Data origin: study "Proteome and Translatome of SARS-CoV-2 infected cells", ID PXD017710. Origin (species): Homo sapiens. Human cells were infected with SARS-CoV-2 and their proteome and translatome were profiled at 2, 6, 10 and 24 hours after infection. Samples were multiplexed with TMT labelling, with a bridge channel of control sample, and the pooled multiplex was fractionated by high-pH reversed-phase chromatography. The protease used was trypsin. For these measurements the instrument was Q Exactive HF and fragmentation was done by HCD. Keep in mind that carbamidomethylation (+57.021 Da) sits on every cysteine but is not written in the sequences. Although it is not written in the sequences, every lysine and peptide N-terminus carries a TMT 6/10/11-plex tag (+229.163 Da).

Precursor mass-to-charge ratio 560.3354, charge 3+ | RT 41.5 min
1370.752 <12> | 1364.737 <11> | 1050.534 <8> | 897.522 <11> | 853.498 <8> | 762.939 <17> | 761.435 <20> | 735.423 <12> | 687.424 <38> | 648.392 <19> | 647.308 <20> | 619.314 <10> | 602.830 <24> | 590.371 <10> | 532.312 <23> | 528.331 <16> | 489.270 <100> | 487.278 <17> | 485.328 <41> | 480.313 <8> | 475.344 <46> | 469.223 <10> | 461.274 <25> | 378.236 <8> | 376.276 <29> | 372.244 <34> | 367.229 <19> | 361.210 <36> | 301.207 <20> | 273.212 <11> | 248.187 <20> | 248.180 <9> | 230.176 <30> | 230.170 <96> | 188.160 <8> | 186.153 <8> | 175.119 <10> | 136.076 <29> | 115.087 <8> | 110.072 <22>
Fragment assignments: y1 +K = 376.276; y2 +V = 475.344; y3 +D = 590.371; y4 +P = 687.424; b1 +A = 301.207; b2 +A = 372.244; b3 +I = 485.328; b4 +Y = 648.392; b5 +S = 735.423; b9^2 = 602.830; a1 = 273.212; imm(Y) = 136.076; cleaved tag = 230.170
Potential peptides:
#1 AAIYSTRPDVK (0.99)
Modified residues: only the fixed ones | Calculated monoisotopic mass: 1677.9820 Da | Matched intensity: 45% | Bonds covered: 9 of 10 | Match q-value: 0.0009 | Protein match: Gamma-adducin (ADD3, Q9UEY8) | Position in protein: 217-227 | Species: Homo sapiens | Cleavage: one end was not made by the enzyme | Order not shown by the fragments: T6-R7